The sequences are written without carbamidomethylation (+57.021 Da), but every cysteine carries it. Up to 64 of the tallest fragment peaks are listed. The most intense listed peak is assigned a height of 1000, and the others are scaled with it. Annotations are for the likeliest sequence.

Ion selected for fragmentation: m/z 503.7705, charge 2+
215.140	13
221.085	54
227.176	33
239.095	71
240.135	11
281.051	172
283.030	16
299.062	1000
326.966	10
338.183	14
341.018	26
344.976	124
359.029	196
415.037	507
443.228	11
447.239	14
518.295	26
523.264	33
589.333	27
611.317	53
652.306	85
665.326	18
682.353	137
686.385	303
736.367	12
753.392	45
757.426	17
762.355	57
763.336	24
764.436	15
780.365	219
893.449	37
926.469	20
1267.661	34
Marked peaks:
338.183 y2 +YR
523.264 y4 +NA
652.306 y5 +E
780.365 y6 +Q
893.449 y7 +L
227.176 b2 +LL
762.355 y6-H2O
763.336 y6-NH3
Call: LLQENAYR
Probability: 90%
Molecular formula: C44H71N13O14; Error: +2.1 ppm; Intensity explained: 15%; Bonds covered: 5 of 7; Observed mass: 1005.526 Da; Stretches of unproven order: N5-A6, Y7-R8

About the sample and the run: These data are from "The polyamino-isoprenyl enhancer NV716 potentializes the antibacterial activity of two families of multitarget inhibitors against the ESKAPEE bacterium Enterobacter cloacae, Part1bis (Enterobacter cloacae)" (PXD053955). The sample material stems from Enterobacter cloacae. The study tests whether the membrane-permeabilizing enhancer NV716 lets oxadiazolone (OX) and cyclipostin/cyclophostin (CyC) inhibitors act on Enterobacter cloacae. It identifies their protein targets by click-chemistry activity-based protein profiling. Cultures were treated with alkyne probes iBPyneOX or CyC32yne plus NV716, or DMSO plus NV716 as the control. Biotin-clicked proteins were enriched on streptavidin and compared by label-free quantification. Sample conditions: strain: ATCC 23355; material: cell lysate; extract: streptavidin enrichment of click-labelled proteins. Cleaved with trypsin. Run on Q Exactive Plus. The software merged each recognised isotope cluster into one peak at charge 1.